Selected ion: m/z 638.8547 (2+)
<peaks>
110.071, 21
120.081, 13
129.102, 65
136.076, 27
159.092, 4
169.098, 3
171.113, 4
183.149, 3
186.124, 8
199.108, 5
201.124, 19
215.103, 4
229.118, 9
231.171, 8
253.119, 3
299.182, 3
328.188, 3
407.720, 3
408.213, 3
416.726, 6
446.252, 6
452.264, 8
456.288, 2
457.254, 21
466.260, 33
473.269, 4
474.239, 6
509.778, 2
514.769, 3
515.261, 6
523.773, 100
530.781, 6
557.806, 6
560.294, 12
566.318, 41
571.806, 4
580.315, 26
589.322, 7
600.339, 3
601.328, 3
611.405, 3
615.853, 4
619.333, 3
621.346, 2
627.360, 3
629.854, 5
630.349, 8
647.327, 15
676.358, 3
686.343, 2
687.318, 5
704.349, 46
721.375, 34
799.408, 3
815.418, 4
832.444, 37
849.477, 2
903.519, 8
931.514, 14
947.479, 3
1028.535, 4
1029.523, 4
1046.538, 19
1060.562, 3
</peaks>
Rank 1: RAAFNSGKVDIV
How sure: 99%
Other contenders: none
PTMs: none
Molecular formula: C56H93N17O17
Monoisotopic mass: 1275.6935 Da
Precursor mass error: +1.0 ppm
Bonds covered: 9 of 11
From protein: Glyceraldehyde-3-phosphate dehydrogenase (GAPDH, P04406)
Organism: Homo sapiens
Observed mass: 1275.695 Da
Order not shown by the fragments: R1-A3
Marked peaks: immonium F 120.081, internal GK 186.124, internal DI-CO 201.124, internal VD 215.103, internal DI 229.118, y(2) 231.171, b(3) 299.182, y(3)-H2O 328.188, b(8)-H2O++ 407.720, b(8)-NH3++ 408.213, b(8)++ 416.726, b(4) 446.252, b(9)-H2O++ 457.254, b(9)++ 466.260, b(10)-H2O++ 514.769, b(10)-NH3++ 515.261, b(10)++ 523.773, b(5) 560.294, b(11)-NH3++ 571.806, b(11)++ 580.315, a(6) 619.333, precursor-H2O++ 629.854, b(6) 647.327, a(7) 676.358, b(7)-H2O 686.343, b(7)-NH3 687.318, b(7) 704.349, b(8)-NH3 815.418, b(8) 832.444, a(9) 903.519, b(9) 931.514, b(10)-H2O 1028.535, b(10) 1046.538

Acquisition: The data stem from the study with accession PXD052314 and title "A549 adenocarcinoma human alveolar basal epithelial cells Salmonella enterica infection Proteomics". Species listed for the study: Escherichia coli and Homo sapiens. Sample details: strain: A549; material: cells. The spectra come from peptides that were not subjected to protease digestion. How were the spectra acquired? On Orbitrap Exploris 480, using HCD.